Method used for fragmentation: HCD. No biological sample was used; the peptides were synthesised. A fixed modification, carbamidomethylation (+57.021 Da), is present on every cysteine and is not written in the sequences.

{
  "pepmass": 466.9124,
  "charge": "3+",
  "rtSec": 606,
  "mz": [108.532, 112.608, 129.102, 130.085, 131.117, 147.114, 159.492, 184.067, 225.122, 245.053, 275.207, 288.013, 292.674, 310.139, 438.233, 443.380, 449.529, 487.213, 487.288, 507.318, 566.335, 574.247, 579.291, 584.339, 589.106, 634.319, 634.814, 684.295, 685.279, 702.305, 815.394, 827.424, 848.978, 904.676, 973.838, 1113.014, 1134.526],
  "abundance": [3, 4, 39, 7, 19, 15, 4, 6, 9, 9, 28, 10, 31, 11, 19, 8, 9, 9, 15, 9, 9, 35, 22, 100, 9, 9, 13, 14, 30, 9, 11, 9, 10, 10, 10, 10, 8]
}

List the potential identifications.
{"IQSDKGADPPDKK": "99%"}

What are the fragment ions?
- 129.102: y1-H2O
- 130.085: y1-NH3
- 147.114: y1
- 225.122: b2-NH3
- 275.207: y2
- 292.674: y5^2
- 310.139: int(DPP)
- 438.233: int(PPDK)
- 487.288: y4
- 566.335: y5-H2O
- 579.291: y11^2
- 584.339: y5
- 634.319: y12-H2O^2
- 634.814: y12-NH3^2
- 815.394: b8
- 827.424: y8

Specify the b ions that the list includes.
b8.

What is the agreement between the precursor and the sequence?
That is an error of +0.2 ppm, since the calculated m/z is 466.9123.